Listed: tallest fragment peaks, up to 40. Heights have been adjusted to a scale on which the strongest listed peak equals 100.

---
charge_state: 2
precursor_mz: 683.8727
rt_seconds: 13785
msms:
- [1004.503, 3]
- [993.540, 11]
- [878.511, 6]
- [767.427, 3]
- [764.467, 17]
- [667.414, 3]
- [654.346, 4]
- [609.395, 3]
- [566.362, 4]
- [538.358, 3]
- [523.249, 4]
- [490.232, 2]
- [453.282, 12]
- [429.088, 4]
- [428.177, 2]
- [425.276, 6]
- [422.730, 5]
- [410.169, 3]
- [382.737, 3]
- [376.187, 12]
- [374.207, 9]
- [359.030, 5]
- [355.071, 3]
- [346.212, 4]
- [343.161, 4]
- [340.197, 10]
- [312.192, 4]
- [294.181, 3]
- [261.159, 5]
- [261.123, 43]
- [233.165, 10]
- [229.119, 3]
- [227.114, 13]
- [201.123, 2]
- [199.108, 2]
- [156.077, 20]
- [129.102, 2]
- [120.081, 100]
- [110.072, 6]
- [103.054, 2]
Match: (+42.01)-AFLDNPTIILAH, 99%
Formula: C64H99N15O18
Backbone bonds with an ion: 10 of 11
Source protein: Target of rapamycin complex 2 subunit MAPKAP1 (MAPKAP1, Q9BPZ7)
Location: 2-13
Taxon: Homo sapiens
Measured neutral mass: 1365.731 Da
Fragment annotation: {"110.072": "imm(H)", "120.081": "imm(F)", "156.077": "y1", "199.108": "internal PT", "201.123": "internal LD-28", "227.114": "y2", "229.119": "internal LD", "233.165": "internal FL-28", "261.123": "b2", "261.159": "internal FL", "294.181": "internal PTI-18", "312.192": "internal PTI", "340.197": "y3", "343.161": "internal LDN", "346.212": "a3", "374.207": "b3", "376.187": "internal FLD", "382.737": "y7^2", "425.276": "internal PTII", "428.177": "internal DNPT", "453.282": "y4", "490.232": "internal FLDN", "538.358": "internal PTIIL", "566.362": "y5", "609.395": "internal PTIILA", "667.414": "y6", "764.467": "y7", "878.511": "y8", "993.540": "y9"}

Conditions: Source species: Homo sapiens. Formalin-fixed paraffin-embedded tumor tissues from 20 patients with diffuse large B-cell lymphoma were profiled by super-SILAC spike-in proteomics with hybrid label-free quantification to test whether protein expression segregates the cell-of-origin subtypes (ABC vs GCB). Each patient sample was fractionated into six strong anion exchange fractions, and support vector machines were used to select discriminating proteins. Sample conditions: material: formalin-fixed paraffin-embedded tumor tissue; clinical group: diffuse large B-cell lymphoma; mixed: patient tumor and super-SILAC cell line standard; extract: tryptic peptides, strong anion exchange fractionation. Fragmentation method: HCD.